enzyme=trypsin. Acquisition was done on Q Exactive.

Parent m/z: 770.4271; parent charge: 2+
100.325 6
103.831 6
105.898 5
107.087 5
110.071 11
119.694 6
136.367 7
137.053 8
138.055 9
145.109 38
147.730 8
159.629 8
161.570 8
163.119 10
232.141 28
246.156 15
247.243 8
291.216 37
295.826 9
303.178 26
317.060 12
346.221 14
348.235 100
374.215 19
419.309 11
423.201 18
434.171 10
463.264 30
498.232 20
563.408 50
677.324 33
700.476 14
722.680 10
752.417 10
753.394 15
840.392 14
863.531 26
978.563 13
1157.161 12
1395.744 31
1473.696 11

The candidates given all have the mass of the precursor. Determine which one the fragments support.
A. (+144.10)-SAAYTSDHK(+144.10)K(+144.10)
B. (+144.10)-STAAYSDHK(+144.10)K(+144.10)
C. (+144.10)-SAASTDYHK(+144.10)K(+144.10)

Option: C; peptide: (+144.10)-SAASTDYHK(+144.10)K(+144.10). Looking at matched b and y ions, we get 7 for A, 5 for B and 10 for C.

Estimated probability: 0.99
Identified fragments:
y2: 563.408
cleaved tag: 145.109
y1: 291.216
b6: 677.324
b1: 232.141
y4: 863.531
b2: 303.178
b3: 374.215
a3: 346.221
y3: 700.476
b7: 840.392
y5: 978.563
imm H: 110.071